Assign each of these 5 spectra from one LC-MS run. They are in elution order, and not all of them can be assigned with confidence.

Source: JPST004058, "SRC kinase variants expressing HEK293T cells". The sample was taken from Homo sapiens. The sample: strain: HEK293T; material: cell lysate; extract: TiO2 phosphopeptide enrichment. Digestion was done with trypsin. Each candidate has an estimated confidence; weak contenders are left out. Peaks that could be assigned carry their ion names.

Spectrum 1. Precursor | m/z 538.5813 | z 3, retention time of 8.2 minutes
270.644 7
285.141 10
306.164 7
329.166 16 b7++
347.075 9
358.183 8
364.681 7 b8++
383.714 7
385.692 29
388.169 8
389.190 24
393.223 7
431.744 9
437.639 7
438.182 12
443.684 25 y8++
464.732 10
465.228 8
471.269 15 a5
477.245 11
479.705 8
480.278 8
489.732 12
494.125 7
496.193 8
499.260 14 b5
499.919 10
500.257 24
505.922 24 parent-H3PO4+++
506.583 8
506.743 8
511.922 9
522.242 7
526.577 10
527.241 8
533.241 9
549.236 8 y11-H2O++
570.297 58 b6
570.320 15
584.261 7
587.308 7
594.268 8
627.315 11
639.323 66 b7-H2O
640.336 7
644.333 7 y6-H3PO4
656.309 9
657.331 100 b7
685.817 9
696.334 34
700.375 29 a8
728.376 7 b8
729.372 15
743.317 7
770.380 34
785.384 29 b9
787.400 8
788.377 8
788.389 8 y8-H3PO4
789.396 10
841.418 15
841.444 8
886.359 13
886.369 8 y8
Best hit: DRGVAASAGSS[Phospho]GENKK [75%]; or DRGVAASAGS[Phospho]SGENKK [15%]
Precursor neutral mass: 1612.722 Da

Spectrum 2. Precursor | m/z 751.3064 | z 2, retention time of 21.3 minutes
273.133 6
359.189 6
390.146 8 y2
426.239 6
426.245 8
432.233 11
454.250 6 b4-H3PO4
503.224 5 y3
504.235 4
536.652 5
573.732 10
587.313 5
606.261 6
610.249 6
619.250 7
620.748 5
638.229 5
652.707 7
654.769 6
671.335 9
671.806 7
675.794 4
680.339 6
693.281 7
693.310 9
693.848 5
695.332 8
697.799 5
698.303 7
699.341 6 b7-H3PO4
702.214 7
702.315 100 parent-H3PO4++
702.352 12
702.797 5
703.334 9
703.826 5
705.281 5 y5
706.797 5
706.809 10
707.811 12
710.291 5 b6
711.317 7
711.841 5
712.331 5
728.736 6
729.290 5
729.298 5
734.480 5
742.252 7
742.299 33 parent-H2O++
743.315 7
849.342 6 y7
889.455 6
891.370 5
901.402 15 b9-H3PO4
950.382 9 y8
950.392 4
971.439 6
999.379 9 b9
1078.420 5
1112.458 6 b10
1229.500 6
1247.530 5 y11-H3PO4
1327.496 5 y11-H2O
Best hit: RDS[Phospho]LTGSSDLY[Phospho]K [95%]
Precursor neutral mass: 1500.598 Da

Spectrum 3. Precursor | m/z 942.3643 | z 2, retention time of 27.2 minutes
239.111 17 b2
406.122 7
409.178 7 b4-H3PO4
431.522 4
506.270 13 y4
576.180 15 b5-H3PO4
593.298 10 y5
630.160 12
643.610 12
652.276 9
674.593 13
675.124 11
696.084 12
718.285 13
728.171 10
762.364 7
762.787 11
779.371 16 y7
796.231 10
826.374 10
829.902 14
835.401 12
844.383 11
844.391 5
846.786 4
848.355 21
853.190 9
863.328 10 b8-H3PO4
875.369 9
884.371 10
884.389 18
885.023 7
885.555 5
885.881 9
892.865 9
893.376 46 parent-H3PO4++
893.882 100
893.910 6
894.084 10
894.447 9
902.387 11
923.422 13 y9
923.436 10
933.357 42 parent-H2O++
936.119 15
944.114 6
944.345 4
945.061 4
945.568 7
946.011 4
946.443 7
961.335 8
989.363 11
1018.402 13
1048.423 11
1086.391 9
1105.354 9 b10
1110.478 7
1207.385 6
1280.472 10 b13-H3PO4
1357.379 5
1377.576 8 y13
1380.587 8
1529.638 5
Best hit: THS[Phospho]TS[Phospho]SSLGSGESPFSR [30%]; or THST[Phospho]S[Phospho]SSLGSGESPFSR [25%]; or THS[Phospho]TSSS[Phospho]LGSGESPFSR [10%]; or THS[Phospho]TSS[Phospho]SLGSGESPFSR [10%]
Precursor neutral mass: 1882.714 Da

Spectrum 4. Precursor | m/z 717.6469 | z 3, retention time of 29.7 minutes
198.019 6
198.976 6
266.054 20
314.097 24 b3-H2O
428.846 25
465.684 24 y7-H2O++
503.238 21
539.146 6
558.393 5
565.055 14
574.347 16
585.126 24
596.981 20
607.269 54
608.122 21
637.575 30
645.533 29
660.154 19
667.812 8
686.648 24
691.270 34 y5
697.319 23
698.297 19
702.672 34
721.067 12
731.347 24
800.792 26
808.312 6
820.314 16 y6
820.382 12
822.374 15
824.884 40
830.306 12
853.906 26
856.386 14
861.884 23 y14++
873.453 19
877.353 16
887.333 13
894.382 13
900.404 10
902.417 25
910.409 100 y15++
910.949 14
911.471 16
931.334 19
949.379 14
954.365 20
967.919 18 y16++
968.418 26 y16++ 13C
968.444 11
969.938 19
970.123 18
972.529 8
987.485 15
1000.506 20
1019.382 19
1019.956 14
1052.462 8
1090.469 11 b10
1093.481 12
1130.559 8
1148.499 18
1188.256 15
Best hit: DTDPDSKPFSLQETY[Phospho]EAK [90%]
Precursor neutral mass: 2149.919 Da

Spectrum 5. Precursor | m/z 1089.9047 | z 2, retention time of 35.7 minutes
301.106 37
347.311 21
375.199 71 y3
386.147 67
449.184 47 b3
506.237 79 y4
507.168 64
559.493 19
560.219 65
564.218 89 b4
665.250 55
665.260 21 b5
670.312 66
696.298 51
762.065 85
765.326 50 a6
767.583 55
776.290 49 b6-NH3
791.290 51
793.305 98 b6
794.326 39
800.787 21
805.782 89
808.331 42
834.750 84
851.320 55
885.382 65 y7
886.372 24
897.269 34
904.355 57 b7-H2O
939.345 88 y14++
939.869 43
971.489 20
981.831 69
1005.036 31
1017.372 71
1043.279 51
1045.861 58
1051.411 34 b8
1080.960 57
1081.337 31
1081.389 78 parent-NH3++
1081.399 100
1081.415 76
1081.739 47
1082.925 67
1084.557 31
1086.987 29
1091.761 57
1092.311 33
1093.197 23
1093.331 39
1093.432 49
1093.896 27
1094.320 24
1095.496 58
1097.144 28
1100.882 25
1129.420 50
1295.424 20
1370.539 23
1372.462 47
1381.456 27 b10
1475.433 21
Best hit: WDFDTQEEY[Phospho]SEYMNNK [90%]; or WDFDTQEEYS[Phospho]EYMNNK [10%]
Precursor neutral mass: 2177.795 Da